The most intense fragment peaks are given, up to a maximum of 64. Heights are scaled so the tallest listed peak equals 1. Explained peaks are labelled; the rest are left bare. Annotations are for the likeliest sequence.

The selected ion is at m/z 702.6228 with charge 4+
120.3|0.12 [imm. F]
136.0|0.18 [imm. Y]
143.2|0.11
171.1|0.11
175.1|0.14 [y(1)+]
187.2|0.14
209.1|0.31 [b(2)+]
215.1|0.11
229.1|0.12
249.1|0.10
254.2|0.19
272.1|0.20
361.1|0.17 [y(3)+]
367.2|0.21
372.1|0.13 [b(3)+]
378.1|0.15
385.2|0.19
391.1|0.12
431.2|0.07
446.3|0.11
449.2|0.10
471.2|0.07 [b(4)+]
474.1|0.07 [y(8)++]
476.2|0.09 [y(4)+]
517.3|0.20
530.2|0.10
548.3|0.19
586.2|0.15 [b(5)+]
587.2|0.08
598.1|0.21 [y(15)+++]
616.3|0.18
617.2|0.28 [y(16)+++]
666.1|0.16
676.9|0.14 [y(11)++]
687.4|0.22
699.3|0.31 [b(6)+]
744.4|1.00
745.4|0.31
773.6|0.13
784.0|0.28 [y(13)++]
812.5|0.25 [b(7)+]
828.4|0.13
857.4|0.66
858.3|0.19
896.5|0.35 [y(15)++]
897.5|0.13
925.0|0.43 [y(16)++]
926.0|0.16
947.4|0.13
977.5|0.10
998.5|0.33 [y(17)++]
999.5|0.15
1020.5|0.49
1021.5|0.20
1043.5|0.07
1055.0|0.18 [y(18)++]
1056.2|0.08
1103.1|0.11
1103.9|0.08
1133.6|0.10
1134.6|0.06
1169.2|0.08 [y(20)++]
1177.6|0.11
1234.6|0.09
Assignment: AHYVDIIFGPQTLHRLPEMIN(deam)SVR
ID confidence: 0.98
PTMs: deamidation on N21
Theoretical neutral mass: 2806.4589 Da
Precursor mass error: +1.2 ppm
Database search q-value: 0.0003
Measured neutral mass: 2806.462 Da

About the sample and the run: Digest: trypsin. MS2 spectra: HCD, acquired on Orbitrap Fusion. Fragment tolerance: 0.5 m/z.